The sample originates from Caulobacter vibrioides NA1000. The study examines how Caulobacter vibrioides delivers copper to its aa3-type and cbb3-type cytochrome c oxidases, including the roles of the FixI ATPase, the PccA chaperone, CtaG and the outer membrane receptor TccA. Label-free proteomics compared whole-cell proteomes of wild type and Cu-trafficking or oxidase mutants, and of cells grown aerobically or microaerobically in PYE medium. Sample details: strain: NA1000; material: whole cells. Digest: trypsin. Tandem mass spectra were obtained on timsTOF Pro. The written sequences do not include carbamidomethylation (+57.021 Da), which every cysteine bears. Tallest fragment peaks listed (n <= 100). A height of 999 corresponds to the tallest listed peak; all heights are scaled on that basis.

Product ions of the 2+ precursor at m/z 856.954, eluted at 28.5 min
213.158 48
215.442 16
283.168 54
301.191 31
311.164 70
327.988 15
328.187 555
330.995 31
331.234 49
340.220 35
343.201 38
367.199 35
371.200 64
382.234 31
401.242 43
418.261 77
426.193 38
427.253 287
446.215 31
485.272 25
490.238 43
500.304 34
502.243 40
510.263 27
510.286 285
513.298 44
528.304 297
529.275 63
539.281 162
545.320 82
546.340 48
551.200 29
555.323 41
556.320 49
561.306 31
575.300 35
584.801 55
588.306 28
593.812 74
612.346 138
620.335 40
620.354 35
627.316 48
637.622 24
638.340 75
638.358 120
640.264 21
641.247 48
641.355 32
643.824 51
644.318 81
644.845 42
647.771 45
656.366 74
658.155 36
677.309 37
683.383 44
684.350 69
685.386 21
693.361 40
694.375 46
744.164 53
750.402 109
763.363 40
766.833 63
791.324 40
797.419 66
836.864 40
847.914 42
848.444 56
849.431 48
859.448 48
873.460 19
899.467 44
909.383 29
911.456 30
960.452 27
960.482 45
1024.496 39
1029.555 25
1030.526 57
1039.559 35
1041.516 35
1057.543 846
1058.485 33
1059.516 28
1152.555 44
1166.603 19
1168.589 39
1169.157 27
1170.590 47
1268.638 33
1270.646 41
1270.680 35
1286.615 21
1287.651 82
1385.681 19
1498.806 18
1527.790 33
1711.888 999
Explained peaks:
y4 418.26
y5 555.32
y6 612.35
y7 683.38
y8 797.42
y9 960.48
y10 1057.54
y10²⁺ 529.28
y12²⁺ 643.82
y13²⁺ 693.36
y14 1498.81
b3 328.19
b4 427.25
b5 528.30
b6 656.37
b9 1030.53
y4-NH3 401.24
y11-NH3 1168.59
y11-NH3²⁺ 584.80
y12-H2O 1268.64
y13-H2O²⁺ 684.35
b5-H2O 510.29
b6-H2O 638.36
b8-NH3 899.47
a5 500.30
p-NH3²⁺ 848.44
internal VL 213.16
Suggested sequence: DVLVTQPYNAGHGTIK - near certain, 99%
Chemical formula: C76H121N21O24 | Monoisotopic mass: 1711.8893 Da | Cleavages seen: 11 of 15 | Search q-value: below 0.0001 | Source protein: TonB-dependent receptor (CCNA_00827, A0A0H3C7W6) | Residues: 788-803 | Residues the ladder does not order: D1-V2, G13-K16